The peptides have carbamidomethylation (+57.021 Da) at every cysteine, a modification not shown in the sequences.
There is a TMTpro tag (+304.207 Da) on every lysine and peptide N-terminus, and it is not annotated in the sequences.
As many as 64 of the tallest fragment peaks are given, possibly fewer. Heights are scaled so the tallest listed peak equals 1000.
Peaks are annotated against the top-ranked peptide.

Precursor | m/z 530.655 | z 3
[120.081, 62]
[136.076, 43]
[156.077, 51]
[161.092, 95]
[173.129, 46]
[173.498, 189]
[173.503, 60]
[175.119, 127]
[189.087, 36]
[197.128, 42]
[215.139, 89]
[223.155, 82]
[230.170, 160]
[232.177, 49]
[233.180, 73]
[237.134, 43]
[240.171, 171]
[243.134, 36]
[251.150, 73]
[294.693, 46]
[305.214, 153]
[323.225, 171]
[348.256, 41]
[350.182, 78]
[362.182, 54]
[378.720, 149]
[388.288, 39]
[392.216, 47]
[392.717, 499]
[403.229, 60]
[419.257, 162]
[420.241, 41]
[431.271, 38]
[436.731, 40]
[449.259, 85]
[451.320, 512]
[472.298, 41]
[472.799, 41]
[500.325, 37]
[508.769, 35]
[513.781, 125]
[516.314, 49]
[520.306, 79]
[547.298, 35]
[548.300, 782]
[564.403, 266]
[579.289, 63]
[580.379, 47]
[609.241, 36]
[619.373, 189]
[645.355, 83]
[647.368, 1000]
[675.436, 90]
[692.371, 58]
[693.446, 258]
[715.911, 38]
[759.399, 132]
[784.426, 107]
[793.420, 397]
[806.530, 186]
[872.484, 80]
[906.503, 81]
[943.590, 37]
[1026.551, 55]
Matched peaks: 451.32: y1 +K, 564.40: y2 +I, 693.45: y3 +E, 806.53: y4 +L, 943.59: y5 +H, 472.30: y5^2, 419.26: b1 +N, 548.30: b2 +E, 647.37: b3 +V, 784.43: b4 +H, 392.72: b4^2, 449.26: b5^2 +L, 1026.55: b6 +E, 513.78: b6^2, 675.44: y3-H2O, 520.31: a2, 619.37: a3, 215.14: int(LE-CO), 223.16: int(HL-CO), 237.13: int(VH), 243.13: int(LE), 251.15: int(HL), 305.21: whole tag, 472.80: y5^2 13C
Best candidate: NEVHLEIK
Confidence: near certain
PTMs: only the fixed ones; Intensity explained: 61%; Bond coverage: 7 of 7; Precursor neutral mass: 1588.943 Da

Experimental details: The sample was taken from Rattus norvegicus. The sample: material: whole brain. Digestion was done with trypsin. The measurements used Orbitrap Fusion as the mass spectrometer and HCD for fragmentation.